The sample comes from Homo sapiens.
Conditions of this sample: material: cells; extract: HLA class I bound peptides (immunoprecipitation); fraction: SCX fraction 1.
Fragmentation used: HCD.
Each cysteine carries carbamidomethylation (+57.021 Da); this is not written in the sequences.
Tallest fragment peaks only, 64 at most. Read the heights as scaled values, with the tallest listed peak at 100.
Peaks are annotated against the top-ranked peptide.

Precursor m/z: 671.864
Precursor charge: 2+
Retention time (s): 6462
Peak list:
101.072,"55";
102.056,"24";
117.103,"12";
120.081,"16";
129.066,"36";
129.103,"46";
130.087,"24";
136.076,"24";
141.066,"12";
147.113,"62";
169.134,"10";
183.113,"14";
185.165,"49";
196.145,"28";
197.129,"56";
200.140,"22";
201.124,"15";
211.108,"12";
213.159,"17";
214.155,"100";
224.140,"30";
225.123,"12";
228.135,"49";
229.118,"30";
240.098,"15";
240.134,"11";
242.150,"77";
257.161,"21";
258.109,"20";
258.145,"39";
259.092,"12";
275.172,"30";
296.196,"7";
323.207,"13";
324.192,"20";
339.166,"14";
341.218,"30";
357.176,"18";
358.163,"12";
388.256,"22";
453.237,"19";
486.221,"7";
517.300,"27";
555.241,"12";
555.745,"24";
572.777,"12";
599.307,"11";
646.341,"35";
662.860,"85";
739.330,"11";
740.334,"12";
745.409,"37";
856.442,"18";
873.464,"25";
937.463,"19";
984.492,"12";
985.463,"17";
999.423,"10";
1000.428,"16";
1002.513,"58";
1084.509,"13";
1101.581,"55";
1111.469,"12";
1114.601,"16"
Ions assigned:
101.072 a1
102.056 E immonium
129.103 y1-H2O
130.087 y1-NH3
147.113 y1
185.165 int LV-CO
200.140 int QV-CO
201.124 int VE-CO
211.108 int VE-H2O
213.159 int LV
214.155 a2
224.140 b2-H2O
225.123 b2-NH3
228.135 int QV
229.118 int VE
240.098 int EQ-H2O
242.150 b2
257.161 y2-H2O
258.109 int EQ
258.145 y2-NH3
259.092 int EQ(deam)
275.172 y2
323.207 b3-H2O
324.192 b3-NH3
339.166 int VEQ-H2O
341.218 b3
357.176 int VEQ
358.163 int VEQ(deam)
388.256 y3
453.237 b4-NH3
486.221 int EQVE
517.300 y4
646.341 y5
662.860 parent-H2O(2+)
745.409 y6
856.442 y7-NH3
873.464 y7
937.463 b8-H2O
1002.513 y8
1101.581 y9
Top hit: QLVEQVEQ(deam)IQK, probability 0.99
Mods: deamidation on Q8 | Molecular formula: C58H99N15O21 | Calculated monoisotopic mass: 1341.7140 Da | Backbone bonds with an ion: 9 of 10 | Protein's organism: Homo sapiens